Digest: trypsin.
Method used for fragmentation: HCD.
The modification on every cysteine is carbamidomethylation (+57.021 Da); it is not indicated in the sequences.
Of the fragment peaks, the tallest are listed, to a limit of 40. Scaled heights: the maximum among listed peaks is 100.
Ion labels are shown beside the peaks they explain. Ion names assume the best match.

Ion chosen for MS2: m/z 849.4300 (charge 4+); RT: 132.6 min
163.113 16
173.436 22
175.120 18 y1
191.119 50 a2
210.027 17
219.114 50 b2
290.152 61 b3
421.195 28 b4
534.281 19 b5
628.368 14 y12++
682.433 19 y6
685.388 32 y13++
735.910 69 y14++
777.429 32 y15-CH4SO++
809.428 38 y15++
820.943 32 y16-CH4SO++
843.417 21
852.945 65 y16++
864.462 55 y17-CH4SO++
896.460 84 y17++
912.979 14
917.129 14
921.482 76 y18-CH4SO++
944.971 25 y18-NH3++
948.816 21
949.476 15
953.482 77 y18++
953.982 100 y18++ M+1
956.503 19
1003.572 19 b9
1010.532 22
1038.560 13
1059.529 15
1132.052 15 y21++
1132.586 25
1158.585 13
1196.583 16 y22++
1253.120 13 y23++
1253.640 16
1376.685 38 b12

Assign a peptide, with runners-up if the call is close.
AFAMIIDKLEEDINSSM(+15.99)TNSTAASRPPVTLR 99%

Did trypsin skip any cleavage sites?
1 in total, after K8.

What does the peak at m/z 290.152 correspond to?
The signal at m/z 290.152 is annotated b3: the first 3 residues (AFA), charge 1+.

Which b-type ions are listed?
b2, b3, b4, b5, b9 and b12.